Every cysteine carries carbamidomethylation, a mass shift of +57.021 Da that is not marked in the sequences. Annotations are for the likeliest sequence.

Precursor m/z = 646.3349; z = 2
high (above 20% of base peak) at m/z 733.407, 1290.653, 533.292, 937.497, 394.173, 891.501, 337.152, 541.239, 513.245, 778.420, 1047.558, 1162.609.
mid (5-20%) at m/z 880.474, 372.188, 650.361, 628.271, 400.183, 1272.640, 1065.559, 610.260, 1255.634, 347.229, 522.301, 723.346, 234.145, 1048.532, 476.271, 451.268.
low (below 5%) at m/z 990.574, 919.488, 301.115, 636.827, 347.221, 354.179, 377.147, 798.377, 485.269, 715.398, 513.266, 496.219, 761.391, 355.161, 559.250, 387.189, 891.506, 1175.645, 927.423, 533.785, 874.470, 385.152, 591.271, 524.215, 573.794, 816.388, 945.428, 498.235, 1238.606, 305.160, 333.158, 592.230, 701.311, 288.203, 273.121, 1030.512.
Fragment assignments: y2 +SK = 234.145, y3 +I = 347.229, y4 +E = 476.271, y5 +G = 533.292, y7 +SL = 733.407, y8 +F = 880.474, y9 +G = 937.497, y10 +Q = 1065.559, y11 +P = 1162.609, b3 +EPQ = 355.161, b5 +GF = 559.250, b8 +SLG = 816.388, b9 +E = 945.428, y7-H2O = 715.398, y9-H2O = 919.488, y10-NH3 = 1048.532, b3-H2O = 337.152, b4-H2O = 394.173, b5-H2O = 541.239, b6-H2O = 628.271, b8-H2O = 798.377, b9-H2O = 927.423, QGF internal = 333.158, SLGE internal = 387.189
Peptide call: EPQGFSLGEISK (probable)
Modifications: none
Formula: C57H90N14O20
Intensity explained: 55%
Bonds covered: 9 of 11
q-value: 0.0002

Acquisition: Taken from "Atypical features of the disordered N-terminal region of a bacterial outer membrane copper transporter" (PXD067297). The sample was obtained from Caulobacter vibrioides NA1000. The sample: strain: NA1000; medium: PYE. Digested with trypsin. What were the spectra measured on? timsTOF Pro.